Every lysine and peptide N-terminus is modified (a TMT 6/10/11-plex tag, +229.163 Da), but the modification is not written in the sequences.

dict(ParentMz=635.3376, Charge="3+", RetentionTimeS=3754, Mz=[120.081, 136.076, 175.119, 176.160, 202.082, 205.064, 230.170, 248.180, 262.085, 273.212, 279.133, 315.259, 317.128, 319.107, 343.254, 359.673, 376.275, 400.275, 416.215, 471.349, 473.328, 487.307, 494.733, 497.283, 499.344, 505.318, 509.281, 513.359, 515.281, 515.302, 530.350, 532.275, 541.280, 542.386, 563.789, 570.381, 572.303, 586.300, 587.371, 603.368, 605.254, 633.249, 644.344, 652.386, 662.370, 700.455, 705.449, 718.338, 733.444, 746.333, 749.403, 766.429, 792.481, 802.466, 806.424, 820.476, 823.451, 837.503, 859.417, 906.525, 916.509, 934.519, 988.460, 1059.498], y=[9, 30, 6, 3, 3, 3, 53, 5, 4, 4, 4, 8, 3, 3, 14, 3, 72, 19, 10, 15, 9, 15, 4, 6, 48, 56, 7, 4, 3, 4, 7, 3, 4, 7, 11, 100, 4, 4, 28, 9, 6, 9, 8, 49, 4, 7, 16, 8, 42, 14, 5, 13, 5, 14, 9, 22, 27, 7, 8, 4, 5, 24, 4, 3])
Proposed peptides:
1. LGVAYSNM(+15.99)GNFEK 99%
Chemical formula: C79[13C]8H136N18[15N]2O25S
Intensity explained: 76%
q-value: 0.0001
Protein: LD24721p (Sgt, Q9VJD4)
Species: Drosophila melanogaster
Neutral mass: 1902.991 Da
Order not fixed by the main ion series: none
Assigned peaks: 120.081 -> Imm-F, 136.076 -> Imm-Y, 202.082 -> internal SN, 205.064 -> internal M(+15.99)G, 230.170 -> intact tag, 262.085 -> internal NM(+15.99), 315.259 -> a(1), 319.107 -> internal NM(+15.99)G, 343.254 -> b(1), 376.275 -> y(1), 400.275 -> b(2), 471.349 -> a(3), 487.307 -> y(2)-H2O, 499.344 -> b(3), 505.318 -> y(2), 542.386 -> a(4), 570.381 -> b(4), 652.386 -> y(3), 705.449 -> a(5), 733.444 -> b(5), 749.403 -> y(4)-NH3, 766.429 -> y(4), 792.481 -> a(6), 802.466 -> b(6)-H2O, 806.424 -> y(5)-NH3, 820.476 -> b(6), 823.451 -> y(5), 906.525 -> a(7), 916.509 -> b(7)-H2O, 934.519 -> b(7)

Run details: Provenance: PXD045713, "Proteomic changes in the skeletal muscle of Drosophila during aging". The sample under study is from Drosophila melanogaster. The sample: run type: fraction series; strain: w1118; material: thorax (skeletal muscle), male; mixed conditions: age 1 week and 8 weeks; fraction: 6. The proteins underwent trypsin digestion. Instrument: Orbitrap Fusion (fragmentation by HCD).